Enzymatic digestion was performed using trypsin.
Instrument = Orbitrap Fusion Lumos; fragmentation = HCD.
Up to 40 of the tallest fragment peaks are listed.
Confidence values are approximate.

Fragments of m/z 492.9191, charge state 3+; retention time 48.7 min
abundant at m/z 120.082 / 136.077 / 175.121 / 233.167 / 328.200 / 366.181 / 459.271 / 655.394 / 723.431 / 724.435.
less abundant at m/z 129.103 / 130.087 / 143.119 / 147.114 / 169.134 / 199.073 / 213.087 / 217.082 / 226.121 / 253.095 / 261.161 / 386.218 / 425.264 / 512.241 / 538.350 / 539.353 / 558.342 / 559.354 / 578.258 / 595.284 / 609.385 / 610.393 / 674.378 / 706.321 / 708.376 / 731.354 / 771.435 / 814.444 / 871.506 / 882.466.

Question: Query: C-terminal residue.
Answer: Lysine (K)

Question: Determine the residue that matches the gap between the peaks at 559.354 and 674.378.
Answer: A difference of 115.024 is observed; it matches aspartate (D), residue mass 115.027.

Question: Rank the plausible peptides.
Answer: LDHPDQPDLDAIK - very strong, 99%

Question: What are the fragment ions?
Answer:
ion	m/z
b3	366.181
y7	771.435
y1-H2O	129.103
y6	674.378
y1	147.114
b5	578.258
y5	559.354
y1-NH3	130.087
b6	706.321
y7++	386.218
y8-NH3	882.466

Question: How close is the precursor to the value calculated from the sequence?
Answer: The m/z should be 492.9158 in theory, so the error is +6.7 ppm.